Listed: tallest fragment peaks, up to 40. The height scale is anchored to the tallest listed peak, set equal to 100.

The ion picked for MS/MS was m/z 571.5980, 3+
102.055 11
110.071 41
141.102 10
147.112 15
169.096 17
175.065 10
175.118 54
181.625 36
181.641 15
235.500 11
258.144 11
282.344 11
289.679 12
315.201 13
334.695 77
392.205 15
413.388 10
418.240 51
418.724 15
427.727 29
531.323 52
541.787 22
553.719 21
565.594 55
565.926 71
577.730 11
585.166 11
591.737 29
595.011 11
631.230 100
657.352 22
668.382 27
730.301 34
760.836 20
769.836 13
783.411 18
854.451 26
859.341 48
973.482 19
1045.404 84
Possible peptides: {"RDDEDVEADHLKDR": "99%"}
Mass error: -2.3 ppm
Observed mass: 1711.772 Da
Residues the ladder does not order: R1-D5, K12-D13
Marked peaks:
- 175.118: y1
- 418.240: y3
- 531.323: y4
- 668.382: y5
- 334.695: y5^2+
- 783.411: y6
- 392.205: y6^2+
- 854.451: y7
- 427.727: y7^2+
- 541.787: y9^2+
- 631.230: b5
- 730.301: b6
- 859.341: b7
- 1045.404: b9
- 591.737: b10^2+
- 769.836: b13^2+
- 418.724: y7-18^2+
- 760.836: b13-18^2+
- 565.594: precursor-18^3+
- 565.926: precursor-17^3+
- 102.055: immonium E
- 110.071: immonium H

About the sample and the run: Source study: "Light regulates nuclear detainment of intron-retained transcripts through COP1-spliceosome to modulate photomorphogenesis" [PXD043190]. The sample originates from Arabidopsis thaliana. The sample: genotype: DCS3 overexpression (HA tag); treatment: immunoprecipitation bait DCS3 (HA tag). The enzyme used for digestion was trypsin. Instrument = Orbitrap Fusion; fragmentation = HCD.